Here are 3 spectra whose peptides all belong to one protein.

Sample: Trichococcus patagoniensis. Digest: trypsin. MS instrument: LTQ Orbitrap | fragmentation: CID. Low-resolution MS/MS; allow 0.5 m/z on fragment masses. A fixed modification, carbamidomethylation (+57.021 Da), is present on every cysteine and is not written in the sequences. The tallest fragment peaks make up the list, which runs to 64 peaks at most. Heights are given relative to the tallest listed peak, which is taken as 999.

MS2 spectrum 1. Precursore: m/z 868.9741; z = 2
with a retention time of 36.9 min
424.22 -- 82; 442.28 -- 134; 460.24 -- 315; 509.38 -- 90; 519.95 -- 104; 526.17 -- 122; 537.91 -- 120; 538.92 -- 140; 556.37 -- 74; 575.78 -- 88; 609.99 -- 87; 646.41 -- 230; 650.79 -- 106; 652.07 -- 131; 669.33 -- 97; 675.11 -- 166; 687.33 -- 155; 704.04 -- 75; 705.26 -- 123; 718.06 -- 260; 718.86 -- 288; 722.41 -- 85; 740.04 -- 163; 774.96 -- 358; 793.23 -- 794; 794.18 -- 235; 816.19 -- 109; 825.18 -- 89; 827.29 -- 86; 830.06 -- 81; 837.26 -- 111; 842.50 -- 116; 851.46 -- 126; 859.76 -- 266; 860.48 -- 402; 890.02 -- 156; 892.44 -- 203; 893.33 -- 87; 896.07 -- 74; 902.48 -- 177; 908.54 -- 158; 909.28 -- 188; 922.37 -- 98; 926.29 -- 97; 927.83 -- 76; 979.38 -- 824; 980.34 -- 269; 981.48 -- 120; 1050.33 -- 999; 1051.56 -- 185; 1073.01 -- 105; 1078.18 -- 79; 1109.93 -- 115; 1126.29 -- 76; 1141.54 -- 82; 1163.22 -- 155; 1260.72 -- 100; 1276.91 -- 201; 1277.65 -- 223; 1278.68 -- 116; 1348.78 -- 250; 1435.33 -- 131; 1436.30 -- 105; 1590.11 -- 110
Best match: STISANLASVFADQGKK
Probability correct: 0.90
Also possible: n/a
Peak identities:
442.28: b5-H2O or y4-H2O
460.24: y4 or b5
556.37: b6-H2O
646.41: y6
669.33: b7-H2O
675.11: y13++
687.33: b7
774.96: y15++
793.23: y7
794.18: y7 13C
827.29: b9-H2O
859.76: precursor-H2O++
892.44: y8
893.33: y8 13C
979.38: y9
980.34: y9 13C
1050.33: y10
1277.65: y12 or b13
1348.78: y13

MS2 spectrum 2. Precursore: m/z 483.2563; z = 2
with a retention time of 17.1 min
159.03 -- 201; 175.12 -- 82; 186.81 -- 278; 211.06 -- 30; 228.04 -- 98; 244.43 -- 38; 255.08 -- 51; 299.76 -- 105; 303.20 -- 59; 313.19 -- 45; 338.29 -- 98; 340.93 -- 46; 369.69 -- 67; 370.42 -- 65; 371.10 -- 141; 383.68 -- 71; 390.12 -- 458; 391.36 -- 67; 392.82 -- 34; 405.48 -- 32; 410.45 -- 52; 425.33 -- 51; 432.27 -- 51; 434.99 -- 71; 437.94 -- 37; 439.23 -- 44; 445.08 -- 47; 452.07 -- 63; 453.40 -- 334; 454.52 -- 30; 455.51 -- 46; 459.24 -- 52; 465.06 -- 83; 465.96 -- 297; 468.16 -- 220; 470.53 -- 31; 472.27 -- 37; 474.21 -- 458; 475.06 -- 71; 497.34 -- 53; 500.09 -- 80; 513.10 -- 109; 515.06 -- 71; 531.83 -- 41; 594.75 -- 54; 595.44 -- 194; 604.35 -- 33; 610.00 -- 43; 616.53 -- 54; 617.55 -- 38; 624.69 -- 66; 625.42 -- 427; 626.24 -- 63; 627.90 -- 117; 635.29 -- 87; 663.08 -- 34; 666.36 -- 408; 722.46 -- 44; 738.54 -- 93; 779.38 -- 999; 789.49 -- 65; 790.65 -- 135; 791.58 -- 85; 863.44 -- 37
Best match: SVIAEQYR
Probability correct: 0.99
Also possible: n/a
Peak identities:
159.03: a2
175.12: y1
186.81: b2
338.29: y2
371.10: b4
390.12: y6++
465.96: y3
474.21: precursor-H2O++
500.09: b5
595.44: y4
666.36: y5
779.38: y6

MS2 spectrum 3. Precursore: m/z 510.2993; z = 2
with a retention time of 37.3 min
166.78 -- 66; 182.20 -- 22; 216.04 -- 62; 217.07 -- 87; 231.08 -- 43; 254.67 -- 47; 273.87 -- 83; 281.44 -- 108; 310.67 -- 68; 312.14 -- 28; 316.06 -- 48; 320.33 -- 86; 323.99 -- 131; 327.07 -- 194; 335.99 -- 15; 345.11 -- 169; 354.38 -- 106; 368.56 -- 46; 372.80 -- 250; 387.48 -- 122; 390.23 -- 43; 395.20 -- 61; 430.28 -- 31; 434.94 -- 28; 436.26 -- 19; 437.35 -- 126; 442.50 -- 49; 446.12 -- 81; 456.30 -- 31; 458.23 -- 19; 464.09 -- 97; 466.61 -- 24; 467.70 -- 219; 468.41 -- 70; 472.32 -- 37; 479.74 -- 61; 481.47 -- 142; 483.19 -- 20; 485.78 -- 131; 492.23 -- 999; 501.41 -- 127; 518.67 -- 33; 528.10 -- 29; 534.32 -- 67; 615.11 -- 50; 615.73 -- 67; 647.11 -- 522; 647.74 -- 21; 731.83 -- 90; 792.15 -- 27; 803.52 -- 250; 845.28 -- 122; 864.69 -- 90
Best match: TDGVIFVIR
Probability correct: 0.99
Also possible: n/a
Peak identities:
217.07: b2
273.87: b3
323.99: y5++
372.80: b4
501.41: precursor-H2O++
534.32: y4
615.11: b6-H2O
647.11: y5
803.52: y7
845.28: b8

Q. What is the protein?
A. Tyrosine-protein kinase CpsD (C8U37_102132, A0A2T5IQE0).

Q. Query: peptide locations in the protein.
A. SVIAEQYR (30-37), STISANLASVFADQGKK (67-83), TDGVIFVIR (186-194).

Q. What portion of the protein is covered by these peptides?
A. The covered part amounts to 34 of 252 residues (13%).